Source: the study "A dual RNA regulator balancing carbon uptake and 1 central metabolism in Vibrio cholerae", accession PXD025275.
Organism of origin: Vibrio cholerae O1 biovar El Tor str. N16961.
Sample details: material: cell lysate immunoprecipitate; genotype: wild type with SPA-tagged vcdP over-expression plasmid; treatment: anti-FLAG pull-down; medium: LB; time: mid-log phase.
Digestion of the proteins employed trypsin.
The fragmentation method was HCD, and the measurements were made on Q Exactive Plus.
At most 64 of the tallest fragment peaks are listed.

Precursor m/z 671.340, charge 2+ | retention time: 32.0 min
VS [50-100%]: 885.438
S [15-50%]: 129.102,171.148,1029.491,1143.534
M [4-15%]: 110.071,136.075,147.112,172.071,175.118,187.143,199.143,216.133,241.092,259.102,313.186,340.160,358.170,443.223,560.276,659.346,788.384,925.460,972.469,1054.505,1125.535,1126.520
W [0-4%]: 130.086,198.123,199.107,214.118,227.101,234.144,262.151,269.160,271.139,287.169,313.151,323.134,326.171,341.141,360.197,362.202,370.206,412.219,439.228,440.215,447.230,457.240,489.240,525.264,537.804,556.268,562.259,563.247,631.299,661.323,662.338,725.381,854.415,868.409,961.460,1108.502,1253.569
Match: VVNGSPEVAENAR (99%)
PTMs: none
Calculated mass: 1340.6684 Da
Share of listed intensity explained: 65%
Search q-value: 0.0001
Protein's organism: Vibrio cholerae
Neutral mass: 1340.665 Da
Residues the ladder does not order: N11-A12
Fragment matches:
171.148,a2+
172.071,NG internal
175.118,y1+
199.107,PE-CO internal
199.143,b2+
214.118,VN internal
227.101,PE internal
241.092,NGS-H2O internal
259.102,NGS internal
271.139,VNG internal
313.186,b3+
326.171,PEV internal
358.170,VNGS internal
360.197,y3+
370.206,b4+
439.228,b5-H2O+
440.215,b5-NH3+
443.223,y8++
457.240,b5+
489.240,y4+
560.276,y5+
659.346,y6+
662.338,prec-H2O++
788.384,y7+
868.409,y8-NH3+
885.438,y8+
972.469,y9+
1029.491,y10+
1143.534,y11+